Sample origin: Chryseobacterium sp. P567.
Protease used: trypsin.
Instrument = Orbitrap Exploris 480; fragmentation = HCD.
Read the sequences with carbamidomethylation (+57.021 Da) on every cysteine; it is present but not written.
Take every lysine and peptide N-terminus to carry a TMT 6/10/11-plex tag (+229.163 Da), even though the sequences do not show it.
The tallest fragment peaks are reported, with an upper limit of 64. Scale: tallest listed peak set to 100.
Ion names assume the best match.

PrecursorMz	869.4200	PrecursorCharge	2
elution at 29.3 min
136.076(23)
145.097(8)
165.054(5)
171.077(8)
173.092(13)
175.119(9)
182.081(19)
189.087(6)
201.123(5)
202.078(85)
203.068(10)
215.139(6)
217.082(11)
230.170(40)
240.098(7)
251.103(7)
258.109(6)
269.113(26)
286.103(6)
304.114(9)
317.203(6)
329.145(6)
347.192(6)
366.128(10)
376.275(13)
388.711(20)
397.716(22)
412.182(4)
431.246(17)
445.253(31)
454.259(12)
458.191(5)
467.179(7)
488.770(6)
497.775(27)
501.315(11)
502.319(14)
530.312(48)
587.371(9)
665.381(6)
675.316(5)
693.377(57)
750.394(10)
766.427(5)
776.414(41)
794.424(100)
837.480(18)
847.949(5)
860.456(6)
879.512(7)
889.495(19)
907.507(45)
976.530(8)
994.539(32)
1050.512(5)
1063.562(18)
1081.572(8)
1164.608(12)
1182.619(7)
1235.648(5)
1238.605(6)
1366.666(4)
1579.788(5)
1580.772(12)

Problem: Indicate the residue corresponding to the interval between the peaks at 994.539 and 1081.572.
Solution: Gap: 87.033 | Match: serine (S) | Residue mass: 87.032

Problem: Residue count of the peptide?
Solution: 14 residues in total.

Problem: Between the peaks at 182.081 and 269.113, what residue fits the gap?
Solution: Observed difference: 87.032. Matching residue: serine (S). Residue mass: 87.032.

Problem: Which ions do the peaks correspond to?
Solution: y1+ = 182.081; y2+ = 269.113; b1+ = 317.203; b2+ = 431.246; b3+ = 530.312; b4+ = 693.377; b5+ = 794.424; b6+ = 907.507; b7+ = 994.539; b8+ = 1081.572; b9+ = 1182.619; y2-H2O+ = 251.103; y3-H2O+ = 366.128; y4-H2O+ = 467.179; b5-H2O+ = 776.414; b6-H2O+ = 889.495; b7-H2O+ = 976.530; b8-H2O+ = 1063.562; b9-H2O+ = 1164.608; b10-H2O+ = 1235.648; a3+ = 502.319; a4+ = 665.381; a5+ = 766.427; a6+ = 879.512; int TA-CO = 145.097; int ST-H2O = 171.077; int TA = 173.092; int ST = 189.087; int IS = 201.123; int DS = 203.068; int TI = 215.139; int TD = 217.082; int TDS-H2O = 286.103; int TDS = 304.114; Y immonium = 136.076; cleaved tag = 230.170

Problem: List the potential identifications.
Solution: {"SNVYTISSTATDSY": "99%"}

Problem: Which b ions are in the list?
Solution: b1, b2, b3, b4, b5, b6, b7, b8 and b9.